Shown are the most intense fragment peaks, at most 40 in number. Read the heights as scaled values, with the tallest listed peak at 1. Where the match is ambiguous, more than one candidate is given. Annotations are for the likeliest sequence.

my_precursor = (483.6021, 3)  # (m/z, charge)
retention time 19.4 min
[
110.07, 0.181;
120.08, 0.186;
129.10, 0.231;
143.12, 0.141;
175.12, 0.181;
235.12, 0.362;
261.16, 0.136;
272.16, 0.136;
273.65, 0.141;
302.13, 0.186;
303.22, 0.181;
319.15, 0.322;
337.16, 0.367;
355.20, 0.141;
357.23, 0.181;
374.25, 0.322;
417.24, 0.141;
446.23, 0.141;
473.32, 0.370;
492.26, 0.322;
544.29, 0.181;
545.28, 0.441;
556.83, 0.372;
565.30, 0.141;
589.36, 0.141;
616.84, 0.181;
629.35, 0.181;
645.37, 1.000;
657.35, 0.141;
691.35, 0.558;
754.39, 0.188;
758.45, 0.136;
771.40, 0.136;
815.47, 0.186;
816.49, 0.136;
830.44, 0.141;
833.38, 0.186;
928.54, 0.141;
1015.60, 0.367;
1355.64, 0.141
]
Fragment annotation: 175.12 [y1]; 303.22 [y2]; 374.25 [y3]; 473.32 [y4]; 645.37 [y6]; 758.45 [y7]; 815.47 [y8]; 928.54 [y9]; 1015.60 [y10]; 556.83 [y11^2]; 417.24 [y12^3]; 337.16 [b3]; 691.35 [b7]; 357.23 [y3-NH3]; 616.84 [y12-NH3^2]; 319.15 [b3-H2O]; 355.20 [internal-PSLG]; 110.07 [H immonium]
Assignment: AQHPSLGIGDVAKR
Est. probability: 99%
Elemental formula: C62H105N21O19 | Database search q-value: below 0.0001 | Measured neutral mass: 1447.784 Da

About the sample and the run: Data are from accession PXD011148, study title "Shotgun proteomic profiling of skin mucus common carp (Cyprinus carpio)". This sample is of Cyprinus carpio origin. Conditions of this sample: material: skin mucus; treatment: non-exposed control; group: non-exposed control. The peptides result from digestion with trypsin. What were the spectra measured on? TripleTOF 5600.